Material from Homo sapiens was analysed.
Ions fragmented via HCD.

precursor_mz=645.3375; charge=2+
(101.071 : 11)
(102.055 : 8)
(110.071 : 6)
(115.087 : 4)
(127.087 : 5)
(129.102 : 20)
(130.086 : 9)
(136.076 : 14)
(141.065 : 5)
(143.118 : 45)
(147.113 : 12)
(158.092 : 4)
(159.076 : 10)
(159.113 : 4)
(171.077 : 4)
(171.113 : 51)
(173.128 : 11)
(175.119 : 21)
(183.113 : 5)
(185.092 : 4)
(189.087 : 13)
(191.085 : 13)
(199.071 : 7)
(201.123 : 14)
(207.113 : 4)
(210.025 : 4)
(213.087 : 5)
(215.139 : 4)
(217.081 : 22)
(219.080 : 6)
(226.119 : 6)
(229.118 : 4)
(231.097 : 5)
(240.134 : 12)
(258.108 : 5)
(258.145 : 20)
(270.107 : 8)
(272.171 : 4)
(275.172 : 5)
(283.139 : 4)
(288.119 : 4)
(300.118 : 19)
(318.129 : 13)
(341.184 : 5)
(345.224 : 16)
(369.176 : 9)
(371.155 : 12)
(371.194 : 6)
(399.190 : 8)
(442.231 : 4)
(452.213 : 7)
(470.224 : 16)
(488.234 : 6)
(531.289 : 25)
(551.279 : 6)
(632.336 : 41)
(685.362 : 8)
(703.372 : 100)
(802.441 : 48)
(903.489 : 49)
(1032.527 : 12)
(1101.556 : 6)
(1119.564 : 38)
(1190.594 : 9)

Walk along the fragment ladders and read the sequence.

The precursor has m/z 645.3375 and charge 2+, which gives a neutral mass of 1288.660 Da.

The y series is read from the C-terminus and starts from water plus a proton (19.018):
y1 175.119: +156.101 = R
y3 345.224: +170.105 = a gap consistent with A + V, or G + L/I
y ion 531.289: +186.065 = a gap consistent with W, or A + D, or E + G
y ion 632.336: +101.047 = T
y ion 703.372: +71.036 = A
y ion 802.441: +99.069 = V
y ion 903.489: +101.048 = T
y ion 1032.527: +129.038 = E
y ion 1119.564: +87.037 = S
y ion 1190.594: +71.030 = A
Step from the final y ion to the whole peptide (MH+): 99.07 = V

b series, N-terminal residue first, counted from a proton (1.007):
b2 171.113: +170.106 = a gap consistent with A + V, or G + L/I
b3 258.145: +87.032 = S
b5 488.234: +230.089 = a gap consistent with E + T, or M + V

These singly charged ions give only part of the sequence: VASETVAT[186.065 Da][170.105 Da]R.

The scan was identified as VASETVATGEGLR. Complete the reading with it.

- GE: calculated 186.064, observed 186.065
- GL: calculated 170.106, observed 170.105
Total: 1288.662 Da calculated, 1288.660 Da from the precursor.

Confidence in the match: 99%
Matched peaks: 175.119 [y1]; 345.224 [y3]; 531.289 [y5]; 632.336 [y6]; 703.372 [y7]; 802.441 [y8]; 903.489 [y9]; 1032.527 [y10]; 1119.564 [y11]; 1190.594 [y12]; 171.113 [b2]; 258.145 [b3]; 488.234 [b5]; 158.092 [y1-17]; 685.362 [y7-18]; 1101.556 [y11-18]; 551.279 [y11-18^2]; 240.134 [b3-18]; 369.176 [b4-18]; 470.224 [b5-18]; 143.118 [a2]; 141.065 [int(AS-18)]; 159.076 [int(AS)]; 173.128 [int(TV-28)]; 183.113 [int(TV-18)]; 189.087 [int(SE-28)]; 199.071 [int(SE-18)]; 201.123 [int(TV)]; 213.087 [int(ET-18)]; 217.081 [int(SE)]; 231.097 [int(ET)]; 270.107 [int(ASE-18)]; 288.119 [int(ASE)]; 300.118 [int(SET-18)]; 318.129 [int(SET)]; 102.055 [imm. E]